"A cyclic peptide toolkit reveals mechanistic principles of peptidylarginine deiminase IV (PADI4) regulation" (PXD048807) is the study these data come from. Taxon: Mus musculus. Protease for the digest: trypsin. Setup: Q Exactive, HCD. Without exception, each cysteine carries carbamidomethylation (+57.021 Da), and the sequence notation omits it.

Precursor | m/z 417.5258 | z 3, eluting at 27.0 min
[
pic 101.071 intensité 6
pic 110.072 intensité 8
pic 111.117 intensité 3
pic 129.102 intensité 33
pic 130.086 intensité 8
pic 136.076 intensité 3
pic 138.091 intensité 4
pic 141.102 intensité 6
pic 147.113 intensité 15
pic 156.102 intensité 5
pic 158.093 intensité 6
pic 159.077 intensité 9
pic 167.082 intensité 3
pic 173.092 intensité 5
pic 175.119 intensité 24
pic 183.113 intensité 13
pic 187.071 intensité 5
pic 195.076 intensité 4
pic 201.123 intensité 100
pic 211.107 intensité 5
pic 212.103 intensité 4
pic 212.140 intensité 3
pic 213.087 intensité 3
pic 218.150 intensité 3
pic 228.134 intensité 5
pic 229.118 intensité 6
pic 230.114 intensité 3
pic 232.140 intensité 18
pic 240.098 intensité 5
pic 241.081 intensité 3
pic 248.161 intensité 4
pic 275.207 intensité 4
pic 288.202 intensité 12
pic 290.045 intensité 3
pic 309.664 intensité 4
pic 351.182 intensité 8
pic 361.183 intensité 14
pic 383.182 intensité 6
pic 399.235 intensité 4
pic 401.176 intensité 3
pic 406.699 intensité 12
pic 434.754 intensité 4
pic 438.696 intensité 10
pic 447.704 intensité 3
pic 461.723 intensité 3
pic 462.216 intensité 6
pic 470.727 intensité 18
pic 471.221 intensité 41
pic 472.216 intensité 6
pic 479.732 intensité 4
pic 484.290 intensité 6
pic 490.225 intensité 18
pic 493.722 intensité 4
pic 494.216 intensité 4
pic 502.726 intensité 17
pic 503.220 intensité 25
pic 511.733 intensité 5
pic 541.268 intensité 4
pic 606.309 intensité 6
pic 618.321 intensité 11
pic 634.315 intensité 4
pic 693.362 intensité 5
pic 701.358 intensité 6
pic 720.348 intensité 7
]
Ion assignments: 175.119 y1; 232.140 y2; 361.183 y3; 490.225 y4; 618.321 y5; 309.664 y5^2; 383.182 y6^2; 447.704 y7^2; 511.733 y8^2; 229.118 b2; 158.093 y1-17; 472.216 y4-18; 701.358 y6-64; 351.182 y6-64^2; 438.696 y7-18^2; 479.732 y8-64^2; 502.726 y8-18^2; 503.220 y8-17^2; 211.107 b2-18; 201.123 a2; 159.077 int(EG-28); 187.071 int(EG); 101.071 Imm-Q
Candidate: DLQEM(ox)KEEGR
Confidence in the match: confident
Mods: oxidation on M5 | Chemical formula: C49H83N15O21S | Calculated monoisotopic mass: 1249.5609 Da | Error: -4.2 ppm | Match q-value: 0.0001 | Protein match: Solute carrier family 2, facilitated glucose transporter member 1 (Slc2a1, P17809) | Protein positions: 240-249 | Taxon: Mus musculus